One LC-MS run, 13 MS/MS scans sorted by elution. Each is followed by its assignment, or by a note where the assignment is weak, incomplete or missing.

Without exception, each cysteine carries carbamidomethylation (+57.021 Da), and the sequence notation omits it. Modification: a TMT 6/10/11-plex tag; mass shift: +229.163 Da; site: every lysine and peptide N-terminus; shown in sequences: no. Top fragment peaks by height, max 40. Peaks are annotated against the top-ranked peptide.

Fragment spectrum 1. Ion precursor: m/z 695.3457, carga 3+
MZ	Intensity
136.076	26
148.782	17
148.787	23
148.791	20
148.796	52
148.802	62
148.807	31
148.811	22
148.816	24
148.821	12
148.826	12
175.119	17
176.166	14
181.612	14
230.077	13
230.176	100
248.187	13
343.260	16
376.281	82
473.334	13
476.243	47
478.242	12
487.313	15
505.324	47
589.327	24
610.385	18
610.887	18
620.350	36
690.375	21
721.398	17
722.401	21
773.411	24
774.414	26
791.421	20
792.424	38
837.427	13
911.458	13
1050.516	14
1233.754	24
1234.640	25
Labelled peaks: {"y1": 376.281, "y2": 505.324, "y3": 620.350, "y4": 721.398, "b2": 476.243, "b3": 589.327, "b4": 690.375, "b5": 791.421, "y2-H2O": 487.313, "b5-H2O": 773.411}
Possible sequences:
1. MDLTTLNDDDTDEK - secure
Modifications: only the fixed ones
Mass error: +5.8 ppm
Matched intensity: 31%
Precursor neutral mass: 2083.015 Da

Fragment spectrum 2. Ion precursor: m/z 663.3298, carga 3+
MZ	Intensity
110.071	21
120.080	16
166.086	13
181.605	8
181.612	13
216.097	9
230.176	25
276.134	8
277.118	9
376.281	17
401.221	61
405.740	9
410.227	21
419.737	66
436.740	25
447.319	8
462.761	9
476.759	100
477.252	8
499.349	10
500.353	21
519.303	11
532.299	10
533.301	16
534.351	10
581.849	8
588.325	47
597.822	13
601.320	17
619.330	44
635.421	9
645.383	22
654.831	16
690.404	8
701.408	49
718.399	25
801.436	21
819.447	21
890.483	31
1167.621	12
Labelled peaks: {"y1": 166.086, "b4": 532.299, "b5": 619.330, "b6": 718.399, "b7": 819.447, "b8": 890.483, "y2-H2O": 276.134, "y2-NH3": 277.118, "b5-H2O": 601.320, "b7-H2O": 801.436, "a6": 690.404, "imm F": 120.080}
Possible sequences:
1. GGTSSVTALTGSTEESQF - probable
Modifications: only the fixed ones
Mass error: +4.6 ppm
Matched intensity: 26%
Precursor neutral mass: 1986.968 Da

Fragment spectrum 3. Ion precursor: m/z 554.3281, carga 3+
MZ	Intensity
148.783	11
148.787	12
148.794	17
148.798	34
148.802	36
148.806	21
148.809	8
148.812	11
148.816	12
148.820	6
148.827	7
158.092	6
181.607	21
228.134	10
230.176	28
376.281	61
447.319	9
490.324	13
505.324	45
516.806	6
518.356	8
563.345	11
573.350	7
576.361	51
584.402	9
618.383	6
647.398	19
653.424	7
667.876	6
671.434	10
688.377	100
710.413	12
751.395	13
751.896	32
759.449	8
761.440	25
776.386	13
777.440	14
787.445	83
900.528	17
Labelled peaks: {"y1": 376.281, "y2": 505.324, "y3": 576.361, "y4": 647.398, "y5": 761.440, "b3": 573.350, "b4": 688.377, "b5": 787.445, "b6": 900.528, "a5": 759.449}
Possible sequences:
1. LTEDVINAAEK - secure
Modifications: only the fixed ones
Mass error: +10.6 ppm
Matched intensity: 50%
Precursor neutral mass: 1659.962 Da

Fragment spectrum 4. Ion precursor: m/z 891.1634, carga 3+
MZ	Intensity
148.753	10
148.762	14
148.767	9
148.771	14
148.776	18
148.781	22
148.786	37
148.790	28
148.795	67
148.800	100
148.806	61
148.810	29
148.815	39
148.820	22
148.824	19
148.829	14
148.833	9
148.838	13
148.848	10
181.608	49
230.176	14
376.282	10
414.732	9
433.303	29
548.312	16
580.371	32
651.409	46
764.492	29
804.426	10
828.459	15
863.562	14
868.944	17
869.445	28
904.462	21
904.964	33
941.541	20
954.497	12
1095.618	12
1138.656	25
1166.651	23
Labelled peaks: {"y1": 376.282, "y2": 433.303, "y3": 580.371, "y4": 651.409, "y5": 764.492, "y6": 863.562, "b5": 828.459, "b5 2+": 414.732, "b6": 941.541, "b8": 1095.618, "b8 2+": 548.312, "b9": 1166.651, "b13 2+": 804.426, "b14 2+": 868.944, "b15 2+": 904.462, "a9": 1138.656, "b14 2+ isotope": 869.445, "b15 2+ isotope": 904.964}
Possible sequences:
1. RQANELPGAPSQEEAVIAFGK picked at isotope +1 - probable
Modifications: only the fixed ones
Matched intensity: 39%
Precursor neutral mass: 2670.468 Da (M+1 peak)

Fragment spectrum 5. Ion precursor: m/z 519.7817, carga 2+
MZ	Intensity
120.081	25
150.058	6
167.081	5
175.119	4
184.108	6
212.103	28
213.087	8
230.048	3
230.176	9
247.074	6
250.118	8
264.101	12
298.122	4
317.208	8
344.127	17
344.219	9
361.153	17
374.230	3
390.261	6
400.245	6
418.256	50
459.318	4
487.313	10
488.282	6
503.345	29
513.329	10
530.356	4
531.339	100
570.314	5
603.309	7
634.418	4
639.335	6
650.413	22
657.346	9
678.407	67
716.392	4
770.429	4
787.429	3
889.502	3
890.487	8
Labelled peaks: {"y1": 150.058, "y2": 264.101, "y3": 361.153, "b1": 317.208, "b2": 418.256, "b3": 531.339, "b4": 678.407, "b6": 889.502, "y2-NH3": 247.074, "y3-NH3": 344.127, "b2-H2O": 400.245, "b3-H2O": 513.329, "a2": 390.261, "a3": 503.345, "a4": 650.413, "internal PN-CO": 184.108, "internal PN": 212.103, "imm F": 120.081}
Possible sequences:
1. STIFPNM - secure
Modifications: only the fixed ones
Mass error: +6.7 ppm
Matched intensity: 77%
Precursor neutral mass: 1037.549 Da

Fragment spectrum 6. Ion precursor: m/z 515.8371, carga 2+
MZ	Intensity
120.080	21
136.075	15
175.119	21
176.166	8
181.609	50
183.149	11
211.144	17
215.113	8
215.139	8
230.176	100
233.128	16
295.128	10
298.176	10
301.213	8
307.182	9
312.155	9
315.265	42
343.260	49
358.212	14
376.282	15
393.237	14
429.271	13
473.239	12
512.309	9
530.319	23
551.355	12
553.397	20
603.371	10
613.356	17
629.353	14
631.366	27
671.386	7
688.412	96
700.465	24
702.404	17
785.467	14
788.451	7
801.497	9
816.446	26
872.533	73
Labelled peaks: {"y1": 175.119, "y6": 688.412, "b1": 343.260, "b3": 553.397, "b4": 700.465, "y2-NH3": 215.113, "y6-NH3": 671.386, "a1": 315.265, "imm F": 120.080}
Possible sequences:
1. IPLFVGR - probable
Modifications: only the fixed ones
Mass error: +5.7 ppm
Matched intensity: 33%
Precursor neutral mass: 1029.660 Da

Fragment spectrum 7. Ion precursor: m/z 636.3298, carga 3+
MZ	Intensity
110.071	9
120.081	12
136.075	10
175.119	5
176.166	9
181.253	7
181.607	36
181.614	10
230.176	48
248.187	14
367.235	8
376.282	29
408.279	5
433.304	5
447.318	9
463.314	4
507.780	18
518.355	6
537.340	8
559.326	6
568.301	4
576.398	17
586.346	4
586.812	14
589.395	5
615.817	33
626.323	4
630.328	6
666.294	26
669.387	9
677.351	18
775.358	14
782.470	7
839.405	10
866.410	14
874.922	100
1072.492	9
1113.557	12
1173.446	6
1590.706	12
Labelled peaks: {"y1": 376.282, "y2": 463.314, "y3": 576.398, "y7 2+": 507.780, "y9 2+": 615.817, "b4": 677.351, "parent-H2O 3+": 630.328, "imm F": 120.081}
Possible sequences:
1. GQFDSEGLMDLSK plus a sodium ion in place of a proton (+21.982 Da), site not determined - uncertain
Precursor neutral mass: 1905.968 Da

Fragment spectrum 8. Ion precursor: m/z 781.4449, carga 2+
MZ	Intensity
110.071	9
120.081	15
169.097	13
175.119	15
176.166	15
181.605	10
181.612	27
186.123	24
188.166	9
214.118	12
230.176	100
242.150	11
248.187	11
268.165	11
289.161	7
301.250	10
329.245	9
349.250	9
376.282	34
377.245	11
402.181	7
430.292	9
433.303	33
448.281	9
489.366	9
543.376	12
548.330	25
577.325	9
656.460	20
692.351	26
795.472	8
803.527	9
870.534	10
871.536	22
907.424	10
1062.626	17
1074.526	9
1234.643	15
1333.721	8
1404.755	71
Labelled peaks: {"y1": 376.282, "y2": 489.366, "y5": 870.534, "b1": 377.245, "b2": 448.281, "b3": 577.325, "b4": 692.351, "a1": 349.250, "imm F": 120.081}
Possible sequences:
1. FAEN[+0.9840]AYFIK - secure
Modifications: deamidation on N4
Mass error: +10.2 ppm
Matched intensity: 19%
Precursor neutral mass: 1560.875 Da

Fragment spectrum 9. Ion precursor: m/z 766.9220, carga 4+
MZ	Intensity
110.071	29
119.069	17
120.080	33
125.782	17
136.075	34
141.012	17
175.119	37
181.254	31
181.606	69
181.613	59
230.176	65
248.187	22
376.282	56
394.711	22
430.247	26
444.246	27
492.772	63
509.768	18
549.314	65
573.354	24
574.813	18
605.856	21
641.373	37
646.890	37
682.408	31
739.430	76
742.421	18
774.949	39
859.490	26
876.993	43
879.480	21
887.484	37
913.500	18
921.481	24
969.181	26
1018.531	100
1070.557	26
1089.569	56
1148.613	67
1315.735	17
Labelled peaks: {"y1": 175.119, "y6": 641.373, "y7": 742.421, "y8": 879.480, "y11": 1148.613, "y11 2+": 574.813, "b6 2+": 573.354, "b7 2+": 646.890, "b8 2+": 682.408, "b9 2+": 739.430, "b10 2+": 774.949, "b12 2+": 876.993, "imm H": 110.071, "imm F": 120.080, "imm Y": 136.075}
Possible sequences:
1. EKTQSLFANAFGYPATHTIQAPGR picked at isotope +1 - probable
Modifications: only the fixed ones
Matched intensity: 37%
Precursor neutral mass: 3063.659 Da (M+1 peak)

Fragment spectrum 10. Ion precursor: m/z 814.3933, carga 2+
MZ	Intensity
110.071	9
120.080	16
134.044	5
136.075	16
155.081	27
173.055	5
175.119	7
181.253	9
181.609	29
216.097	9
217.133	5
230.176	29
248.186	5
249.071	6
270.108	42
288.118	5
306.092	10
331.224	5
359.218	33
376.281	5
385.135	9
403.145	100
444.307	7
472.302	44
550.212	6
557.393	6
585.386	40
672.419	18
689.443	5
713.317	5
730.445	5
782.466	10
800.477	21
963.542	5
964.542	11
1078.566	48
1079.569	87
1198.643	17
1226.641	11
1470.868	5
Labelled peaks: {"y1": 134.044, "y2": 249.071, "y3": 306.092, "y4": 403.145, "y5": 550.212, "b1": 359.218, "b2": 472.302, "b3": 585.386, "b4": 672.419, "b5": 800.477, "b6": 963.542, "b7": 1078.566, "y4-H2O": 385.135, "b5-H2O": 782.466, "a1": 331.224, "a2": 444.307, "a3": 557.393, "internal PG": 155.081, "internal GD": 173.055, "internal SQ": 216.097, "internal PGD": 270.108, "imm F": 120.080, "imm Y": 136.075}
Possible sequences:
1. ELLSQYDFPGDD - secure
Modifications: only the fixed ones
Mass error: +6.4 ppm
Matched intensity: 66%
Precursor neutral mass: 1626.772 Da

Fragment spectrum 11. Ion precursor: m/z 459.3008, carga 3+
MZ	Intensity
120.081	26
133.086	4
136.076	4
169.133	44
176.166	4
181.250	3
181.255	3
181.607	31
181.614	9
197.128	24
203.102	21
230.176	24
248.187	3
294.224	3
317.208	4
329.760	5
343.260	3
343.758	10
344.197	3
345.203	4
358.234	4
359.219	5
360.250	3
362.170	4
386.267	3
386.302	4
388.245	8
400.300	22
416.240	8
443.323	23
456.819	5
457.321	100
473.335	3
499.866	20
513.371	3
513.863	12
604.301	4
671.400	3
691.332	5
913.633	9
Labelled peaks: {"y2": 203.102, "b1 2+": 294.224, "b2 2+": 343.758, "b3 2+": 400.300, "b4": 913.633, "b4 2+": 457.321, "b5 2+": 513.863, "imm F": 120.081}
Possible sequences:
1. KVLNIFPS - probable
Modifications: only the fixed ones
Mass error: +12.0 ppm
Matched intensity: 42%
Precursor neutral mass: 1374.881 Da

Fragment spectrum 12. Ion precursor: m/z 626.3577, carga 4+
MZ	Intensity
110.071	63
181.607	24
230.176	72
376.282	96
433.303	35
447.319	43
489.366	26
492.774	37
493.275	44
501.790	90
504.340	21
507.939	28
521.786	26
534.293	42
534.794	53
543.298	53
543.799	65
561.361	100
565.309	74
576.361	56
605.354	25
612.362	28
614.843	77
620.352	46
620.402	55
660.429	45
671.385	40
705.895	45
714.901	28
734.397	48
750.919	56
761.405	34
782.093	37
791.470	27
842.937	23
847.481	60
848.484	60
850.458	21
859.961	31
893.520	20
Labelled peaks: {"y1": 376.282, "y3": 620.402, "y11 2+": 750.919, "b5 2+": 501.790, "b10 2+": 761.405, "b11 2+": 842.937, "b5-NH3 2+": 493.275}
Possible sequences:
1. DQGKDPATLDYVVPFK, carrying a sodium ion in place of a proton (+21.982 Da) at an undetermined site - uncertain
Precursor neutral mass: 2501.402 Da

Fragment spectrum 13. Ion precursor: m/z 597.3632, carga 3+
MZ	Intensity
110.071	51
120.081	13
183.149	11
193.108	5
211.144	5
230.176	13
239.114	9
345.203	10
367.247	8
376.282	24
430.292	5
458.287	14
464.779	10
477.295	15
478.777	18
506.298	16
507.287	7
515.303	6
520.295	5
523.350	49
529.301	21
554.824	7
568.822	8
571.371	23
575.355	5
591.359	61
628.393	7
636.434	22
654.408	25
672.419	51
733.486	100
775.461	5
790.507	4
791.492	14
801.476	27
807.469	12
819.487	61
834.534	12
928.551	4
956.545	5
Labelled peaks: {"y1": 376.282, "y2": 523.350, "y3": 636.434, "y4": 733.486, "y4 2+": 367.247, "y5": 834.534, "b1": 345.203, "b2": 458.287, "b3": 571.371, "b4": 672.419, "b5": 819.487, "b6": 956.545, "b6 2+": 478.777, "b7 2+": 529.301, "y6-H2O 2+": 477.295, "b4-H2O": 654.408, "b5-H2O": 801.476, "b7-H2O 2+": 520.295, "b8-H2O 2+": 568.822, "a2": 430.292, "a5": 791.492, "a6": 928.551, "parent-H2O 3+": 591.359, "internal PL-CO": 183.149, "internal PL": 211.144, "internal HT": 239.114, "imm H": 110.071, "imm F": 120.081}
Possible sequences:
1. DILTFHTPLFK - secure
Modifications: only the fixed ones
Mass error: +7.5 ppm
Matched intensity: 87%
Precursor neutral mass: 1789.068 Da

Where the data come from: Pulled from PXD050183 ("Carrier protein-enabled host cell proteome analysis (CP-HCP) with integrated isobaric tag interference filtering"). Source species: Escherichia coli. The study tests how a high-abundance recombinant protein (BSA) interferes with quantification of E. coli host cell proteins in TMT-multiplexed carrier-proteome experiments. It compares MS2 and MS3 (SPS with real-time search) acquisition methods and introduces an interference detection channel to flag co-isolation and co-fragmentation. Experimental condition: strain: DH5-alpha; material: cell lysate digest; medium: LB broth. Proteins were digested with trypsin. How were the spectra acquired? On Orbitrap Fusion, using HCD.